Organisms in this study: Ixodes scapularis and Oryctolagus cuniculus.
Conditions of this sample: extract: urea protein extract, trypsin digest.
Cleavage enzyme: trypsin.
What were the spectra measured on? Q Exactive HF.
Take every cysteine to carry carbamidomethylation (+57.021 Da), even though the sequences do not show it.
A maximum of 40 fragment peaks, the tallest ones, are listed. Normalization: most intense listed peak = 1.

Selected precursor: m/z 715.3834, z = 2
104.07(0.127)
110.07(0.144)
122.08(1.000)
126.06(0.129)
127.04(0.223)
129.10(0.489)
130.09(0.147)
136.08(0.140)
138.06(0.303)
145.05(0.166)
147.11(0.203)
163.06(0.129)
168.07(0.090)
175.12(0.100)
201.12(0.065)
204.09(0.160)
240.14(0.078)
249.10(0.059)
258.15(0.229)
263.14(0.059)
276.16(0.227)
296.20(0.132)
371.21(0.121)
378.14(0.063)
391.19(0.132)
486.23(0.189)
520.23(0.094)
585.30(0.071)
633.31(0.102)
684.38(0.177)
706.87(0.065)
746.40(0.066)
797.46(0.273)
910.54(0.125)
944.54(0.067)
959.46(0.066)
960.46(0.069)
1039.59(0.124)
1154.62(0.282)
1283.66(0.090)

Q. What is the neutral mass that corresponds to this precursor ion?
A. Using (m/z − 1.00728) × 2, the mass is 1428.752 Da.

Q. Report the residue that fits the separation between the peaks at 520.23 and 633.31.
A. The separation is 113.08, consistent with leucine or isoleucine (L/I) at residue mass 113.08.

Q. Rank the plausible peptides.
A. RVDDVVIIEDEK
Posterior probability: 99%

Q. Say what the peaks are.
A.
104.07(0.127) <?>
110.07(0.144) <?>
122.08(1.000) <?>
126.06(0.129) <?>
127.04(0.223) <?>
129.10(0.489) <y1-H2O>
130.09(0.147) <y1-NH3>
136.08(0.140) <?>
138.06(0.303) <?>
145.05(0.166) <?>
147.11(0.203) <y1>
163.06(0.129) <?>
168.07(0.090) <?>
175.12(0.100) <?>
201.12(0.065) <?>
204.09(0.160) <?>
240.14(0.078) <?>
249.10(0.059) <?>
258.15(0.229) <y2-H2O>
263.14(0.059) <?>
276.16(0.227) <y2>
296.20(0.132) <?>
371.21(0.121) <b3>
378.14(0.063) <?>
391.19(0.132) <y3>
486.23(0.189) <b4>
520.23(0.094) <y4>
585.30(0.071) <b5>
633.31(0.102) <y5>
684.38(0.177) <b6>
706.87(0.065) <p-NH3^2+>
746.40(0.066) <y6>
797.46(0.273) <b7>
910.54(0.125) <b8>
944.54(0.067) <y8>
959.46(0.066) <?>
960.46(0.069) <?>
1039.59(0.124) <b9>
1154.62(0.282) <b10>
1283.66(0.090) <b11>

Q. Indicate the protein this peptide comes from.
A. Putative apolipophorin (A0A4D5RJ09, Ixodes scapularis), residues 203 to 214; it is shared, with other genes numbering 1.